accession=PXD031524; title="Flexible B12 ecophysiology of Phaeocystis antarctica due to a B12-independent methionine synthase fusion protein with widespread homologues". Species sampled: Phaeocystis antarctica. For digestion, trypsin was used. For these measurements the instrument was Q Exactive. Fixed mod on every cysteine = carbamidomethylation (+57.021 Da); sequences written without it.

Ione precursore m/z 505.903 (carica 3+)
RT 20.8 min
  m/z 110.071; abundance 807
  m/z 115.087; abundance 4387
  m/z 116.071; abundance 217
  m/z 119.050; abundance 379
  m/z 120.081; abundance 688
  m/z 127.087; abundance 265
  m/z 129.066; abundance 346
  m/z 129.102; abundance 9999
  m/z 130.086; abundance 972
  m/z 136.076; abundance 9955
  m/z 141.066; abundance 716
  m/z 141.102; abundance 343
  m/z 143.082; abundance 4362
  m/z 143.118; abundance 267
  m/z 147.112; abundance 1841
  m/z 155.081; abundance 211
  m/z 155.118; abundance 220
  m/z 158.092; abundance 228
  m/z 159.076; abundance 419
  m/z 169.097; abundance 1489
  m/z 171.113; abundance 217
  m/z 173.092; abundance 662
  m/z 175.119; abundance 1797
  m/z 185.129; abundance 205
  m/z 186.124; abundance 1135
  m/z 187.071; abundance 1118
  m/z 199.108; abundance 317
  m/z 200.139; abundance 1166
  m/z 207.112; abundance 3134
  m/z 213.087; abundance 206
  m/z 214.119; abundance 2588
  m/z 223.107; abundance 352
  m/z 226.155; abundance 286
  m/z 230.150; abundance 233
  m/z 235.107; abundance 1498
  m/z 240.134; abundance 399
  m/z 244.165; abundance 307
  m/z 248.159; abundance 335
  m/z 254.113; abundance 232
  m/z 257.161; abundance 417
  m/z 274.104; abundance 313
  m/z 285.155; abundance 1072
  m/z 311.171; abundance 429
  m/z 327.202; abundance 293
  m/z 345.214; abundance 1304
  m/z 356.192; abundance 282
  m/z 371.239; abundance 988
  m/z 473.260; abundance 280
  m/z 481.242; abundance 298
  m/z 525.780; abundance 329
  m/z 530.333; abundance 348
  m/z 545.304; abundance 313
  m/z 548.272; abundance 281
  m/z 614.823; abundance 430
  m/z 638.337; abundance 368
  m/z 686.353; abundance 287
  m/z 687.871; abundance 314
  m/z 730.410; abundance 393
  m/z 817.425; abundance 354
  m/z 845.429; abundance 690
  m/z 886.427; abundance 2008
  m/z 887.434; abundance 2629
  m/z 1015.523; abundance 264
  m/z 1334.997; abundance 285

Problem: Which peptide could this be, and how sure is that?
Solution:
1. YAADSYDAEGKPTK, probability 0.99

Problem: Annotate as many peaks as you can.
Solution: 116.071 = y2-NH3 2+, 129.102 = y1-H2O, 130.086 = y1-NH3, 136.076 = immonium Y, 147.112 = y1, 207.112 = a2, 230.150 = y2-H2O, 235.107 = b2, 248.159 = y2, 274.104 = int. ADS, 327.202 = y3-H2O, 345.214 = y3, 530.333 = y5, 548.272 = y10 2+, 730.410 = y7, 845.429 = y8
Likely also present: AAAAAAAKPEDEQIR, 3+, precursor 504.60. Ions: 143.082 = b2, 175.119 = y1, 214.119 = b3, 285.155 = b4, 356.192 = b5, 545.304 = y4, 886.427 = y7